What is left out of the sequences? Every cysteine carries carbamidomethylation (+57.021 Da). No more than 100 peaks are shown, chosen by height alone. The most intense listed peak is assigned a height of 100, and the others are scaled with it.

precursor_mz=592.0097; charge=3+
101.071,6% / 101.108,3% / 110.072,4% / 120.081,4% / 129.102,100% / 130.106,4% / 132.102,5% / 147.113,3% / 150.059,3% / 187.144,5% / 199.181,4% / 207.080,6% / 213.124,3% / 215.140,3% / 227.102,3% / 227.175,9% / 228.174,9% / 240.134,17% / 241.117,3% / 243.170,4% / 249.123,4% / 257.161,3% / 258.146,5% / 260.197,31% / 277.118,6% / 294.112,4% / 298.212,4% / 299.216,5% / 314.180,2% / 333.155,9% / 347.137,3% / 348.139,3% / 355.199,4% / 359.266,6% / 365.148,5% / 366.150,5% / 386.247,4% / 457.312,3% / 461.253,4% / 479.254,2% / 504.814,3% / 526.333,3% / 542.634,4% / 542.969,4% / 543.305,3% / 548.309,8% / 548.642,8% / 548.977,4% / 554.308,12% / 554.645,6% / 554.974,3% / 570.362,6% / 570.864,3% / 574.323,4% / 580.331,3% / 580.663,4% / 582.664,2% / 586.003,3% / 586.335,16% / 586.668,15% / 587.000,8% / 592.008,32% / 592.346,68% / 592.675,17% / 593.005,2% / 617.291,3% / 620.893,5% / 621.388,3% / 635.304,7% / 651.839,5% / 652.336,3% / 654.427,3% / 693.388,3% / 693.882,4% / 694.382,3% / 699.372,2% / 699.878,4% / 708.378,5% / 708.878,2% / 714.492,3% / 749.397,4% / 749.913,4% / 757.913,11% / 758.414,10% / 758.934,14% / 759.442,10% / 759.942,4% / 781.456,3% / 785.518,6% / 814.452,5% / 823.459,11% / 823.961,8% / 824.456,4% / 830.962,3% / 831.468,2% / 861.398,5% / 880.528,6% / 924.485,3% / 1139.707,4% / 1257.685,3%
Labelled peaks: y1 +L (132.102); y2 +K (260.197); y3 +V (359.266); y6 +NKI (714.492); y7 +A (785.518); y8^2 +K (457.312); y10 +PE (1139.707); y10^2 (570.362); y11^2 +T (620.893); y13^2 +FE (758.934); y14^2 +E (823.459); b2 +KE (258.146); b5 +FET (635.304); b7 +PE (861.398); b11^2 (651.839); b12^2 +I (708.378); b13^2 +V (757.913); y2-NH3 (243.170); y14-H2O^2 (814.452); b2-H2O (240.134); b2-NH3 (241.117); b5-H2O (617.291); b12-H2O^2 (699.372); b12-NH3^2 (699.878); b13-NH3^2 (749.397); a1 (101.108); precursor-H2O^3 (586.003); precursor-NH3^3 (586.335); precursor^3 (592.008); internal KAN (314.180); internal PEK (355.199); F immonium (120.081); y10^2 M+1 (570.864); precursor-NH3^3 M+1 (586.668); precursor-NH3^3 M+2 (587.000); b11^2 M+1 (652.336); b12^2 M+1 (708.878); b13^2 M+1 (758.414); y13^2 M+1 (759.442); y13^2 M+2 (759.942); y14^2 M+1 (823.961); y14^2 M+2 (824.456)
Peptide call: KEFETPEKANKIVKL
Estimated confidence: firm, 99%
Modified residues: none
Formula: C81H136N20O24
Precursor error: +2.0 ppm
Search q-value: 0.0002
Source protein: Nucleolar protein 58 (NOP58, Q9Y2X3)
Protein's organism: Homo sapiens
Stretches of unproven order: F3-E4, P6-E7, N10-K11

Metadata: The sample under study is from Homo sapiens. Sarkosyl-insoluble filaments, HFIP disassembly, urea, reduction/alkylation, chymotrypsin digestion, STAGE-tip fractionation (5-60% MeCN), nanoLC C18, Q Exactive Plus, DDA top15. Sample conditions: material: prefrontal cortex, sarkosyl-insoluble filament extract; clinical group: FTLD-TDP type C; extract: sarkosyl-insoluble, chymotrypsin digest; fraction: 4. Protein cleavage by chymotrypsin. Spectra were acquired by HCD fragmentation; the instrument was Q Exactive Plus.